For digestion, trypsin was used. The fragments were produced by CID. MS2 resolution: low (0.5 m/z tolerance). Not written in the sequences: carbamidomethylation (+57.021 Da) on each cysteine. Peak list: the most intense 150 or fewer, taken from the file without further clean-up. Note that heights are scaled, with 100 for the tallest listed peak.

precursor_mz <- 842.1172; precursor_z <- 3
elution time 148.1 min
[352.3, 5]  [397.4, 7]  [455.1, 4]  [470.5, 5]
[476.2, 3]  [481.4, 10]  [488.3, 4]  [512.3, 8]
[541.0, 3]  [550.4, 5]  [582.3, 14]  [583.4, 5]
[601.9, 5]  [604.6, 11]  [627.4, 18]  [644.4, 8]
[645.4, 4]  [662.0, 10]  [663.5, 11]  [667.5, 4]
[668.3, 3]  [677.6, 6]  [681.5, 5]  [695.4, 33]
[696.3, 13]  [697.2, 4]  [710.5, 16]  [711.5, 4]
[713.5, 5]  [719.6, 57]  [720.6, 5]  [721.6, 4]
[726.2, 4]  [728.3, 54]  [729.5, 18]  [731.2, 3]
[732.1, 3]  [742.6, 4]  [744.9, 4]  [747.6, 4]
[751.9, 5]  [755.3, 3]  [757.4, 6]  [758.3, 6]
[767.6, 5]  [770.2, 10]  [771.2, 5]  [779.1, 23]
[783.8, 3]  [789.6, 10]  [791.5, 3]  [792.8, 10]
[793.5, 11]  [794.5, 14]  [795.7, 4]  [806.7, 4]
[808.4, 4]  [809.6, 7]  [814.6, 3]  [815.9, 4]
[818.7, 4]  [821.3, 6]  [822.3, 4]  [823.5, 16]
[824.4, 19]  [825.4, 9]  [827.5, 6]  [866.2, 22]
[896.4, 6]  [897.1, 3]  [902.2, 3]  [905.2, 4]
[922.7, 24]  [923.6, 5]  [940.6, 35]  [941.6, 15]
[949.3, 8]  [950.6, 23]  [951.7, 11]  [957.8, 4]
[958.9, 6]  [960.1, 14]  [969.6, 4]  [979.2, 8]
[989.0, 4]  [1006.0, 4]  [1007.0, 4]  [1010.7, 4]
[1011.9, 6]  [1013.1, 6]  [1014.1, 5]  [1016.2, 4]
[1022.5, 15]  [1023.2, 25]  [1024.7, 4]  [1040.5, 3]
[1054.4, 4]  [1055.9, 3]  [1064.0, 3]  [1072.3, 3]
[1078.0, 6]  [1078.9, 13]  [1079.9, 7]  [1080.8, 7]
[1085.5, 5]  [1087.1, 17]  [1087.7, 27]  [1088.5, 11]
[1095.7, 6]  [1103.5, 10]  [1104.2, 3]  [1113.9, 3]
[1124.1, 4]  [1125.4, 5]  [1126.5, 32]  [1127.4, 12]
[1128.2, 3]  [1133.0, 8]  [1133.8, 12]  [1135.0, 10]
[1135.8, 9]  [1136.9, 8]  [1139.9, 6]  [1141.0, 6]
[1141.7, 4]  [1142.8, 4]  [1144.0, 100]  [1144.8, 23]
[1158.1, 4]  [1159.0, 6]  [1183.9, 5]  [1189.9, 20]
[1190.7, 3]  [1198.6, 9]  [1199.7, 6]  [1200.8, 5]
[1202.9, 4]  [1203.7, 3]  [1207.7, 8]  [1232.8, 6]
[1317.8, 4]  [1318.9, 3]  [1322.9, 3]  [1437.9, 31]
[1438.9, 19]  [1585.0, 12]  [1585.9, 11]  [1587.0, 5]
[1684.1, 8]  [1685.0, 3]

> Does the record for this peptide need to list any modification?
Yes, modified as follows: an acetaldehyde adduct on the N-terminus.

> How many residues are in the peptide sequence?
21 residues long.

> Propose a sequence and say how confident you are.
(+26)-VLLESLLRQEDDFVITDDHIK - 0.90

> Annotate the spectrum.
397.4 is y3 +HIK | 512.3 is y4 +D | 627.4 is y5 +D | 728.3 is y6 +T | 940.6 is y8 +VI | 1087.7 is y9 +F | 601.9 is y10++ +D | 1317.8 is y11 +D | 866.2 is y14++ +RQE | 922.7 is y15++ +L | 1022.5 is y17++ +SL | 1087.1 is y18++ +E | 1144.0 is y19++ +L | 352.3 is b3 +(+26)-VLL | 481.4 is b4 +E | 681.5 is b6 +SL | 794.5 is b7 +L | 950.6 is b8 +R | 1207.7 is b10 +QE | 604.6 is b10++ | 1322.9 is b11 +D | 662.0 is b11++ | 1437.9 is b12 +D | 719.6 is b12++ | 1585.0 is b13 +F | 1684.1 is b14 +V | 1133.0 is b19++ | 1189.9 is b20++ +I | 823.5 is y7-H2O | 824.4 is y7-NH3 | 779.1 is y13-H2O++ | 550.4 is b5-H2O | 663.5 is b6-H2O | 729.5 is y6 isotope | 825.4 is y7-NH3 isotope | 941.6 is y8 isotope | 951.7 is b8 isotope | 1088.5 is y9 isotope | 1318.9 is y11 isotope | 1438.9 is b12 isotope | 1585.9 is b13 isotope | 1685.0 is b14 isotope

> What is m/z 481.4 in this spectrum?
For m/z 481.4, the assignment is b4: the first 4 residues (VLLE), charge 1+.